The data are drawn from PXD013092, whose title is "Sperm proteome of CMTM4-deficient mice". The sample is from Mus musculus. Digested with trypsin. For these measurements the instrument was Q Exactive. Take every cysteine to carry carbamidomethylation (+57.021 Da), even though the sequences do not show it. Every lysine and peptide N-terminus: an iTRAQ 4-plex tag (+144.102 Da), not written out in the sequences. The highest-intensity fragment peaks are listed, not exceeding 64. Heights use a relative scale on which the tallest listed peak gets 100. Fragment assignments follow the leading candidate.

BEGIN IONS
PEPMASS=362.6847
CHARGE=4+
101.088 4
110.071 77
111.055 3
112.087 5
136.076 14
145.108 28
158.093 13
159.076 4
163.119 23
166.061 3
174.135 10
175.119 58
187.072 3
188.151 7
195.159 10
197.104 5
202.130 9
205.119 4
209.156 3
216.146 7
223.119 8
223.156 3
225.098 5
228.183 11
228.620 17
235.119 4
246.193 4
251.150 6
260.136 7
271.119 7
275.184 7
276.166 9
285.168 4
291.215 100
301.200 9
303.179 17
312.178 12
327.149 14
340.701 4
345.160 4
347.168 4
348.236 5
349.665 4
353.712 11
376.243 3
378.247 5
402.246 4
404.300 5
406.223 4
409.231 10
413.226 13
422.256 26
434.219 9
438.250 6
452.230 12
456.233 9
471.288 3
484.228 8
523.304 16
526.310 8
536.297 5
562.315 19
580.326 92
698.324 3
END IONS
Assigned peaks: imm(H) at 110.07 | imm(R-NH3) at 112.09 | tag ion at 145.11 | y1-NH3 at 158.09 | y1 at 175.12 | b1 at 260.14 | y2 at 276.17 | b2 at 347.17 | b5++ at 349.67 | y3 at 413.23 | a3 at 456.23 | b3 at 484.23 | y4 at 526.31 | b5 at 698.32
Proposed peptides: {"DSHVDSHLHTR": "99%"}
Elemental formula: C57[13C]3H94N21[15N]O20
Calculated mass: 1446.7086 Da
Error: +0.8 ppm
Matched intensity: 30%
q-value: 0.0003
Protein: Aminomethyltransferase, mitochondrial (Amt, Q8CFA2)
Residues: 63-73
Protein's organism: Mus musculus
Residues the ladder does not order: V4-D5, S6-H7